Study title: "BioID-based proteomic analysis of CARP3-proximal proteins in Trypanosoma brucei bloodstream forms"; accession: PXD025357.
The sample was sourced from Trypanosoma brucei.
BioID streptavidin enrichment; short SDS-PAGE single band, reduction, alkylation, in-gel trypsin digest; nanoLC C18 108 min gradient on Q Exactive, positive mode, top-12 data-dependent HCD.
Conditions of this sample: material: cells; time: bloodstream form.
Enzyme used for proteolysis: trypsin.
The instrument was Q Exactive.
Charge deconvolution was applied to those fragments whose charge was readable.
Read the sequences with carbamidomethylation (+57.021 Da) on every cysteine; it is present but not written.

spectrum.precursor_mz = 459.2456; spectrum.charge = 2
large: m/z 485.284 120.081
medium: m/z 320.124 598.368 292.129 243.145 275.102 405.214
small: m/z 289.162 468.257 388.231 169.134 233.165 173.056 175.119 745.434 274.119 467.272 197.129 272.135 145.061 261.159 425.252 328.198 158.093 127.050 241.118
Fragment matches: 175.119: y1 +R, 289.162: y3 +GG, 388.231: y4 +V, 485.284: y5 +P, 243.145: y5++, 598.368: y6 +L, 745.434: y7 +F, 173.056: b2 +N[+0.9840]G, 320.124: b3 +F, 158.093: y1-NH3, 272.135: y3-NH3, 468.257: y5-NH3, 145.061: a2, 292.129: a3, 169.134: int PV-CO, 197.129: int PV, 233.165: int FL-CO, 261.159: int FL, 120.081: imm(F)
Best match: N[+0.9840]GFLPVGGR
Estimated confidence: 0.98
Other possibilities: none
PTMs: deamidation on N1
Elemental formula: C41H64N12O12
Theoretical neutral mass: 916.4767 Da
Precursor mass error: -0.0 ppm
Share of listed intensity explained: 91%
Backbone bonds with an ion: 6 of 8
Source protein: 3-methylcrotonyl-CoA carboxylase, putative (Tb08.10K10.840, Q57YQ4)
Species: Trypanosoma brucei
Observed mass: 916.477 Da
Order not fixed by the main ion series: N1-G2